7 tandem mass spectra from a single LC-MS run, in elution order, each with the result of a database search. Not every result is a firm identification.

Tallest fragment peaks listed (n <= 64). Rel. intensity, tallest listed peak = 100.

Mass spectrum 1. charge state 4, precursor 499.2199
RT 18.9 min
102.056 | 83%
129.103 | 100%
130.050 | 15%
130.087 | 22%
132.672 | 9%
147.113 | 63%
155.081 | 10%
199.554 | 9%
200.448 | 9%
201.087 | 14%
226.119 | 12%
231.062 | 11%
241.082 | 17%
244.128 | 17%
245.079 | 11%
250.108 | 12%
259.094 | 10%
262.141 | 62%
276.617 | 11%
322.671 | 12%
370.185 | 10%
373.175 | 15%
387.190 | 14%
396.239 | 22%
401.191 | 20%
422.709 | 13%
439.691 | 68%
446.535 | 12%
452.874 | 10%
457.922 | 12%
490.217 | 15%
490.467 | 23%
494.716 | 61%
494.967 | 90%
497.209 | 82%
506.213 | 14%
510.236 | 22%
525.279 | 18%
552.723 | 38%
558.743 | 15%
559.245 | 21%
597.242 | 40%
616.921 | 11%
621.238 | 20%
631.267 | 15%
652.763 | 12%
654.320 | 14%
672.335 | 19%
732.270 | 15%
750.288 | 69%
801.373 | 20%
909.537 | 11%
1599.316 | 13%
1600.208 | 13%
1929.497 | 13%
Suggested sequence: RKEEEEAEDKEDDEDK
Confidence in the match: confident, 99%
Molecular formula: C78H124N22O39; Monoisotopic mass: 1992.8396 Da; Mass error: +5.5 ppm; Explained intensity: 77%; Stretches of unproven order: R1-E5, A7-E8, D13-E14
What each peak is:
m/z 102.056: imm(E)
m/z 129.103: y1-H2O
m/z 130.087: y1-NH3
m/z 147.113: y1
m/z 201.087: int(EA)
m/z 231.062: int(DD)
m/z 241.082: int(EE-H2O)
m/z 244.128: y2-H2O
m/z 245.079: int(ED)
m/z 259.094: int(EE)
m/z 262.141: y2
m/z 373.175: y3-H2O
m/z 387.190: int(KEE)
m/z 396.239: b3-H2O
m/z 401.191: b6++
m/z 439.691: y7++
m/z 494.716: precursor-H2O++++
m/z 494.967: precursor-NH3++++
m/z 497.209: y8++
m/z 506.213: y4
m/z 525.279: b4-H2O
m/z 552.723: y9-H2O++
m/z 558.743: b9++
m/z 597.242: y10++
m/z 621.238: y5
m/z 652.763: y11-H2O++
m/z 654.320: b5-H2O
m/z 672.335: b5
m/z 732.270: y6-H2O
m/z 750.288: y6
m/z 801.373: b6

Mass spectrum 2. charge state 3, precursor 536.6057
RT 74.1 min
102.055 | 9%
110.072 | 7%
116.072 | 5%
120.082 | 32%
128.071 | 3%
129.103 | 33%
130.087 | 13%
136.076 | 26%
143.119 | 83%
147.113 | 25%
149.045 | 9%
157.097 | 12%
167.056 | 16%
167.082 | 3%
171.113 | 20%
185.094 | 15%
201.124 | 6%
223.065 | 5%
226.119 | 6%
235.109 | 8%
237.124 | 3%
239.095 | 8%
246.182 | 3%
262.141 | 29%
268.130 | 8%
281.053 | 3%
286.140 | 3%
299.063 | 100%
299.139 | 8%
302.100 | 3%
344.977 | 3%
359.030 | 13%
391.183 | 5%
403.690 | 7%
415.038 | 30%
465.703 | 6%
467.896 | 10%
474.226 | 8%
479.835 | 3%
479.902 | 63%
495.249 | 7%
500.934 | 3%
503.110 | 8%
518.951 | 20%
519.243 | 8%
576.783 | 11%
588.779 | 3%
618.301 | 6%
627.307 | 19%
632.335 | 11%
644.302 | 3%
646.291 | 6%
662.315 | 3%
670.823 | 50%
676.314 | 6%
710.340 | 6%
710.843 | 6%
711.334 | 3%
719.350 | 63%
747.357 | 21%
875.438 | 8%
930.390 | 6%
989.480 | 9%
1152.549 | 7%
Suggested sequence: GLPSTYNKDLQEDK
Confidence in the match: confident, 99%
Molecular formula: C69H110N18O26; Monoisotopic mass: 1606.7839 Da; Mass error: +7.1 ppm; Explained intensity: 59%; Stretches of unproven order: G1-L2, N7-K8, D9-L10
What each peak is:
m/z 102.055: imm(E)
m/z 129.103: y1-H2O
m/z 130.087: y1-NH3
m/z 136.076: imm(Y)
m/z 143.119: a2
m/z 147.113: y1
m/z 157.097: int(PS-CO)
m/z 167.082: int(PS-H2O)
m/z 171.113: b2
m/z 185.094: int(PS)
m/z 262.141: y2
m/z 268.130: int(PST-H2O)
m/z 286.140: int(PST)
m/z 391.183: y3
m/z 479.902: y12+++
m/z 495.249: y8++
m/z 519.243: y4
m/z 576.783: y9++
m/z 618.301: y10-H2O++
m/z 627.307: y10++
m/z 662.315: y11-NH3++
m/z 670.823: y11++
m/z 710.340: y12-H2O++
m/z 710.843: y12-NH3++
m/z 719.350: y12++
m/z 747.357: y6
m/z 1152.549: y9

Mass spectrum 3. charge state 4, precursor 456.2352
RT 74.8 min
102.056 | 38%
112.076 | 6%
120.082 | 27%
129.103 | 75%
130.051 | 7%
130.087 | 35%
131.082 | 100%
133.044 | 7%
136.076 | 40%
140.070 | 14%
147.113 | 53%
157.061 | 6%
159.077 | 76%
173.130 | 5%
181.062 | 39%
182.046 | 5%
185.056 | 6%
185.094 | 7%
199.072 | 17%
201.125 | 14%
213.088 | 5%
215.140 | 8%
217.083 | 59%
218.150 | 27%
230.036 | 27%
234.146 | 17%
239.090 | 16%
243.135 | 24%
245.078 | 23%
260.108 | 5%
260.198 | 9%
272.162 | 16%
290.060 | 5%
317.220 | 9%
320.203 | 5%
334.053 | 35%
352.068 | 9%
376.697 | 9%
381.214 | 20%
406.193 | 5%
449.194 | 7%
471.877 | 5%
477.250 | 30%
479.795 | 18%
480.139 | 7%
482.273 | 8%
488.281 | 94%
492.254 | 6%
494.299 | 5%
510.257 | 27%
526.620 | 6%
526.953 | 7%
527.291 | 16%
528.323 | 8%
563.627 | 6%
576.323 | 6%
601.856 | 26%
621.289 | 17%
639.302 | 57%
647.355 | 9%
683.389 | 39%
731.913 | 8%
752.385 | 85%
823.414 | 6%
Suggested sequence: DEDPYVRKTAAVC(cam)VAK
Confidence in the match: confident, 99%
Molecular formula: C78H128N22O26S; Monoisotopic mass: 1820.9091 Da; Mass error: +1.4 ppm; Explained intensity: 43%; Stretches of unproven order: D1-E2, V6-A10
What each peak is:
m/z 102.056: imm(E)
m/z 129.103: y1-H2O
m/z 130.087: y1-NH3
m/z 133.044: imm(C(cam))
m/z 136.076: imm(Y)
m/z 147.113: y1
m/z 201.125: y2-NH3
m/z 217.083: a2
m/z 218.150: y2
m/z 245.078: b2
m/z 317.220: y3
m/z 477.250: y4
m/z 488.281: y13+++
m/z 526.620: y14+++
m/z 526.953: y14+++ M+1
m/z 576.323: y5
m/z 601.856: y11++
m/z 647.355: y6
m/z 683.389: y12++
m/z 731.913: y13++

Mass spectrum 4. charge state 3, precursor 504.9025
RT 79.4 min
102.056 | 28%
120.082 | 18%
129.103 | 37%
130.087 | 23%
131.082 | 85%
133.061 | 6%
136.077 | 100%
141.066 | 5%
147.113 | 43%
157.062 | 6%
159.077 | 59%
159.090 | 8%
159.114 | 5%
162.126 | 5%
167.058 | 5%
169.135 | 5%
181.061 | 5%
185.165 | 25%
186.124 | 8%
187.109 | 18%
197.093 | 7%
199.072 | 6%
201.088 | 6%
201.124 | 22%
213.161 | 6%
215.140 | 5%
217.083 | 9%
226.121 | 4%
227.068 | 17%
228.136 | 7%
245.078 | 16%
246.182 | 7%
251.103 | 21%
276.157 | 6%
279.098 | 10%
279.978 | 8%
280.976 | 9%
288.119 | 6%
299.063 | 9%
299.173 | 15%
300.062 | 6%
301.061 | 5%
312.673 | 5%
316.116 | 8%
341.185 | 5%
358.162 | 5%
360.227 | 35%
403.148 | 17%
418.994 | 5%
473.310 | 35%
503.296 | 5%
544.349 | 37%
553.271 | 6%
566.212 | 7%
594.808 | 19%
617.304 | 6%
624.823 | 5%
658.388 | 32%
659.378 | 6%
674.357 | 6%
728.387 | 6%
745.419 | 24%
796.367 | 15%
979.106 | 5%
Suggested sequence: SAEDYN(deam)SSNALNVK
Confidence in the match: probable, 95%
Molecular formula: C62H97N17O27; Monoisotopic mass: 1511.6740 Da; Mass error: +7.7 ppm; Explained intensity: 69%; Stretches of unproven order: S1-A2, N6-S7
What each peak is:
m/z 102.056: imm(E)
m/z 129.103: y1-H2O
m/z 130.087: y1-NH3
m/z 131.082: a2
m/z 136.077: imm(Y)
m/z 141.066: b2-H2O
m/z 147.113: y1
m/z 159.077: b2
m/z 201.088: int(AE)
m/z 217.083: int(ED-CO)
m/z 227.068: int(ED-H2O)
m/z 228.136: int(LN)
m/z 245.078: int(ED)
m/z 246.182: y2
m/z 251.103: int(DY-CO)
m/z 279.098: int(DY)
m/z 288.119: b3
m/z 299.173: int(NAL)
m/z 316.116: int(AED)
m/z 360.227: y3
m/z 403.148: b4
m/z 473.310: y4
m/z 544.349: y5
m/z 566.212: b5
m/z 658.388: y6
m/z 745.419: y7

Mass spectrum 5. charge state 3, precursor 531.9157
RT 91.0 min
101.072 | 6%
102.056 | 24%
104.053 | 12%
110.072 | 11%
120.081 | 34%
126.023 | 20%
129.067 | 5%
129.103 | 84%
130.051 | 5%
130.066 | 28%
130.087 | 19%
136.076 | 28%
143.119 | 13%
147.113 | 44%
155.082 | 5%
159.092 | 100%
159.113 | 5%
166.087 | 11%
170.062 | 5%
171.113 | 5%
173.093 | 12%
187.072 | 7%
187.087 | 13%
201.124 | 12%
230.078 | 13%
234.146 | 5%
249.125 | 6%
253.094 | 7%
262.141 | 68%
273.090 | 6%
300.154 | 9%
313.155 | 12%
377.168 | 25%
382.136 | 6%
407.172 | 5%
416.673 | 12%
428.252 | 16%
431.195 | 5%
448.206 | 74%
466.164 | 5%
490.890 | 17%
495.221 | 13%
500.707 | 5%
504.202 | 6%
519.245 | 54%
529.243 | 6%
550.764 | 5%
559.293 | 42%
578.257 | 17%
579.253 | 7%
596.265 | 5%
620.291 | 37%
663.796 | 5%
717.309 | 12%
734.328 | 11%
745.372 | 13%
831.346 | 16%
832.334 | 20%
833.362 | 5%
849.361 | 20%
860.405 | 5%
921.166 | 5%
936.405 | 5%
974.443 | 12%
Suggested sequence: KLGEMWN(deam)NTAADDK
Confidence in the match: probable, 95%
Next best: KLGEMWNN(deam)TAADDK [unlikely, 5%]
Localization is not certain.
Molecular formula: C67H104N18O25S; Monoisotopic mass: 1592.7141 Da; Mass error: +7.0 ppm; Explained intensity: 70%; Stretches of unproven order: K1-E4
What each peak is (first sequence):
m/z 102.056: imm(E)
m/z 104.053: imm(M)
m/z 129.103: y1-H2O
m/z 130.087: y1-NH3
m/z 143.119: int(LG-CO)
m/z 147.113: y1
m/z 155.082: int(TA-H2O)
m/z 159.092: imm(W)
m/z 171.113: int(LG)
m/z 173.093: int(TA)
m/z 187.072: int(GE)
m/z 230.078: int(N(deam)N)
m/z 262.141: y2
m/z 377.168: y3
m/z 416.673: y8-NH3++
m/z 428.252: b4
m/z 431.195: int(LGEM)
m/z 448.206: y4
m/z 519.245: y5
m/z 529.243: b9-H2O++
m/z 559.293: b5
m/z 620.291: y6
m/z 717.309: y7-NH3
m/z 734.328: y7
m/z 745.372: b6
m/z 831.346: y8-H2O
m/z 832.334: y8-NH3
m/z 849.361: y8
m/z 860.405: b7
m/z 974.443: b8

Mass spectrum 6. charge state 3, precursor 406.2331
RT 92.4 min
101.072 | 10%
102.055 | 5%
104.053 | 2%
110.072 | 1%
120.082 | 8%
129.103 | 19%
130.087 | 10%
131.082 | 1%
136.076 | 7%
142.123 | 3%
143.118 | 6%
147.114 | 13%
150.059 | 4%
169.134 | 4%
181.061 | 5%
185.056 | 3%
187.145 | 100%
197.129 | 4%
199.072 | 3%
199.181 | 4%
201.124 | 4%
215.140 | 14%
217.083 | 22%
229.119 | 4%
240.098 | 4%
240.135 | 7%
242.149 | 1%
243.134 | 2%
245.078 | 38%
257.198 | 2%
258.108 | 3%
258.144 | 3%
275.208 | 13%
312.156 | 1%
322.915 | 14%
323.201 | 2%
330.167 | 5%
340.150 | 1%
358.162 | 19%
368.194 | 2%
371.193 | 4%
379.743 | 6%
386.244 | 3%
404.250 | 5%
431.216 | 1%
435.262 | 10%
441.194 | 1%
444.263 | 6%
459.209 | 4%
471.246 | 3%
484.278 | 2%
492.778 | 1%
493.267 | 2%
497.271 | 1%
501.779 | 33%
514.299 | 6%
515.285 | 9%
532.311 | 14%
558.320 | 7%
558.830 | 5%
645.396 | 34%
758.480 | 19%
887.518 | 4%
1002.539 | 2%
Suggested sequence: TLDEILQEKK
Confidence in the match: confident, 99%
Molecular formula: C53H93N13O19; Monoisotopic mass: 1215.6711 Da; Mass error: +5.3 ppm; Explained intensity: 86%; Stretches of unproven order: none
What each peak is:
m/z 101.072: imm(Q)
m/z 102.055: imm(E)
m/z 129.103: y1-H2O
m/z 130.087: y1-NH3
m/z 147.114: y1
m/z 187.145: a2
m/z 197.129: b2-H2O
m/z 201.124: int(LD-CO)
m/z 215.140: b2
m/z 217.083: int(DE-CO)
m/z 229.119: int(LD)
m/z 240.098: int(QE-H2O)
m/z 242.149: int(LQ)
m/z 243.134: int(EI)
m/z 245.078: int(DE)
m/z 257.198: y2-H2O
m/z 258.108: int(QE)
m/z 258.144: y4-NH3++
m/z 275.208: y2
m/z 312.156: b3-H2O
m/z 323.201: y5++
m/z 330.167: b3
m/z 340.150: int(LDE-H2O)
m/z 358.162: int(LDE)
m/z 371.193: int(LQE)
m/z 379.743: y6++
m/z 386.244: y3-H2O
m/z 404.250: y3
m/z 431.216: a4
m/z 435.262: y7-H2O++
m/z 441.194: b4-H2O
m/z 444.263: y7++
m/z 459.209: b4
m/z 471.246: int(LDEI)
m/z 484.278: int(EILQ)
m/z 492.778: y8-H2O++
m/z 493.267: y8-NH3++
m/z 501.779: y8++
m/z 514.299: y4-H2O
m/z 515.285: y4-NH3
m/z 532.311: y4
m/z 558.320: y9++
m/z 645.396: y5
m/z 758.480: y6
m/z 887.518: y7
m/z 1002.539: y8

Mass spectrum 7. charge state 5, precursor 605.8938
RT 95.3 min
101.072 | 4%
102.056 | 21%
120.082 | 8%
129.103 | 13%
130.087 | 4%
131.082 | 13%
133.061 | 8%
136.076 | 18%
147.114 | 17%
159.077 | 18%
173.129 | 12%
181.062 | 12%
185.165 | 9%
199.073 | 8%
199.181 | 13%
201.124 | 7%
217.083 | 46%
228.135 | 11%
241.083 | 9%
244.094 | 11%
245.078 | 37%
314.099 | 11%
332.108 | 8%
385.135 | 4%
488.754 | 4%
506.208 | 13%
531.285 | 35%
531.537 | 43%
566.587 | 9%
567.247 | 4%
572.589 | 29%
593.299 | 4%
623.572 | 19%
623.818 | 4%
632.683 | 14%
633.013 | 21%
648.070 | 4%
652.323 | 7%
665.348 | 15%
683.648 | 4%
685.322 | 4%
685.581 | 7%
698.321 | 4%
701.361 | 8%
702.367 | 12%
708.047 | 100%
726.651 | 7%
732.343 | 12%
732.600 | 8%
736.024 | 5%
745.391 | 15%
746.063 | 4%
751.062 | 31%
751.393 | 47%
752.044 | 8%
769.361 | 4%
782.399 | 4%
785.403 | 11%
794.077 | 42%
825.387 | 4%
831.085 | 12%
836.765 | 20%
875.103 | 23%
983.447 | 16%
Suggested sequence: DESAN(deam)QEEPEARVPAQSESVRRPWEK
Confidence in the match: possible, 50%
Next best: DESANQ(deam)EEPEARVPAQSESVRRPWEK [unlikely, 35%]
Localization is not certain.
What each peak is (first sequence):
m/z 101.072: imm(Q)
m/z 102.056: imm(E)
m/z 129.103: y1-H2O
m/z 130.087: y1-NH3
m/z 147.114: y1
m/z 217.083: a2
m/z 245.078: b2
m/z 314.099: b3-H2O
m/z 332.108: b3
m/z 385.135: b4-H2O
m/z 632.683: y16+++
m/z 633.013: y16+++ M+1
m/z 701.361: y11++
m/z 708.047: y18+++
m/z 751.062: y19+++
m/z 751.393: y19+++ M+1
m/z 794.077: y20+++
m/z 836.765: y21+++
m/z 875.103: y22+++

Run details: The biological source of the sample is Homo sapiens. Digestion: trypsin. The peptide ions were fragmented by HCD.